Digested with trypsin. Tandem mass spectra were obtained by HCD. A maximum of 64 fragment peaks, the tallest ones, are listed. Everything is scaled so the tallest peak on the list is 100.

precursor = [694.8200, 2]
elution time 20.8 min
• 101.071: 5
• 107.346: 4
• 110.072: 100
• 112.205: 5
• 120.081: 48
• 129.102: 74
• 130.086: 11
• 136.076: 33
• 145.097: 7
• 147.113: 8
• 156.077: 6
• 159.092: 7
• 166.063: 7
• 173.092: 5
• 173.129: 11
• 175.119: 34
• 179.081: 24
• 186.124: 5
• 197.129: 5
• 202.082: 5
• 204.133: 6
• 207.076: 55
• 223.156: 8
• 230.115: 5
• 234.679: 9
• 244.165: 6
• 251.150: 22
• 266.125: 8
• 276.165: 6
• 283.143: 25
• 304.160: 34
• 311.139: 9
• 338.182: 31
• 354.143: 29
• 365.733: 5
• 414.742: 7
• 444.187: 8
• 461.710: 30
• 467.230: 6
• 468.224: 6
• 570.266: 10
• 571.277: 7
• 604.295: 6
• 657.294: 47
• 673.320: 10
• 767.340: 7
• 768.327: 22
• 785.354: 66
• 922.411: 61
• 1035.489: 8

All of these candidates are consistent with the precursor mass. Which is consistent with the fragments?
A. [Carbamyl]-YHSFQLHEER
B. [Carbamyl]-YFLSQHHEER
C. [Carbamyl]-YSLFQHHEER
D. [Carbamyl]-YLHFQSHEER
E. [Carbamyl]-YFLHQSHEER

E

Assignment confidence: confident
Fragment matches: imm. H at 110.072; y6 at 785.354; y7 at 922.411; b1 at 207.076; imm. F at 120.081; y5 at 657.294; y1 at 175.119; y2 at 304.160; imm. Y at 136.076; y7^2 at 461.710; b2 at 354.143; a1 at 179.081; y6-NH3 at 768.327; internal LH at 251.150; y4 at 570.266; y8 at 1035.489; internal LH-CO at 223.156; internal HQ at 266.125; y6-H2O at 767.340; b4 at 604.295; b3 at 467.230; imm. Q at 101.071